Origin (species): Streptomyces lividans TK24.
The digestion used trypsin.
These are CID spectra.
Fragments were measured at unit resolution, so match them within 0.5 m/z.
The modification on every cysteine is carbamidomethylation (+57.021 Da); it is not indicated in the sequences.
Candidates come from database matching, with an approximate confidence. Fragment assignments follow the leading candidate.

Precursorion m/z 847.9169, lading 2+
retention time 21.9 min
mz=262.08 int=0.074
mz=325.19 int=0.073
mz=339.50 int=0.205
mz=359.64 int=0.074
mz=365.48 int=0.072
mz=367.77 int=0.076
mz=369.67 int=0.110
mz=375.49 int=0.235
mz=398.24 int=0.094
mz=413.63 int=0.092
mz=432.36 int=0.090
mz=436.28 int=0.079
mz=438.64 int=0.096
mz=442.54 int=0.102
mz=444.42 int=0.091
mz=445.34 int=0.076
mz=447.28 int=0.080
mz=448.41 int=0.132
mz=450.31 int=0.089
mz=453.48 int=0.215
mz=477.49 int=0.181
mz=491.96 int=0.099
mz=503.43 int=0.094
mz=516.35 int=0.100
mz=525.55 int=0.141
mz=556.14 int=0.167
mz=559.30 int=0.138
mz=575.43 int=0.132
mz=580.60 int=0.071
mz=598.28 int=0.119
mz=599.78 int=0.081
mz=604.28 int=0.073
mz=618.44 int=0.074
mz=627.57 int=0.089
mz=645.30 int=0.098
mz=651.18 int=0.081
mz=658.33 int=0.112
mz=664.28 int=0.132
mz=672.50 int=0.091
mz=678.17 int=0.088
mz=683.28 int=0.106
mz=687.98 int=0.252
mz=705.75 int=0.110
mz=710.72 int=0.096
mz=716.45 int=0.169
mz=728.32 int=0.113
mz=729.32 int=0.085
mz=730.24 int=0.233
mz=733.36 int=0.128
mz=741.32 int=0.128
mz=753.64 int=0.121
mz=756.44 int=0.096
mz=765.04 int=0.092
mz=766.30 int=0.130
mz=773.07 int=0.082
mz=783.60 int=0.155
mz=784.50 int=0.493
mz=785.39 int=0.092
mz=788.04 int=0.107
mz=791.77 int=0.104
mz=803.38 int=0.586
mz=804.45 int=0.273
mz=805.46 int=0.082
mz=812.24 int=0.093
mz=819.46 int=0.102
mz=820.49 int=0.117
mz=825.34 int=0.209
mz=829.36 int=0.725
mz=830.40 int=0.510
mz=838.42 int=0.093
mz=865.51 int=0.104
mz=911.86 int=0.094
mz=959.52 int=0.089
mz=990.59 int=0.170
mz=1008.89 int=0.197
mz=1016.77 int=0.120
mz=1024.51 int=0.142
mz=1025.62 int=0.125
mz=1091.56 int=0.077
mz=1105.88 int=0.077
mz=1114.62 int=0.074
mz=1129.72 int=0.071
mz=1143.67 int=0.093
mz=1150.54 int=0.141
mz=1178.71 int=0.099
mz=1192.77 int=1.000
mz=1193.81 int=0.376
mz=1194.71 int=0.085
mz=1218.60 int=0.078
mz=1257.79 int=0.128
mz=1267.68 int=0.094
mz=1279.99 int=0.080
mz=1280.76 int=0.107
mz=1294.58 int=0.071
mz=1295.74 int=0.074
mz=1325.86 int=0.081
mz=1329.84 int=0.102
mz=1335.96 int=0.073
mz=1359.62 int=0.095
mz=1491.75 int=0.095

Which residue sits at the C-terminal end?
The residue is lysine (K).

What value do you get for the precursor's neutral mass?
Result 1693.819 Da; calc: (m/z − 1.00728) × 2.

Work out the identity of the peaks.
ion	m/z
y12	1192.77
b8	784.50
y12 M+1	1193.81
y10	1024.51
b13	1257.79
y7	753.64
b15	1491.75
b5	503.43
b8 M+1	785.39
y9-H2O 2+	447.28
b9 2+	436.28
a12	1114.62

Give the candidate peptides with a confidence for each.
DGSDKPALSATVDAYGK (99%)

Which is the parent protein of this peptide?
Secreted protease (SLIV_23095, A0ABM5R507), residues 523 to 539.

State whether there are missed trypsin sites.
No, none.

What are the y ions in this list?
y7, y10 and y12.

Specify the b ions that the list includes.
b5, b8, b9, b13 and b15.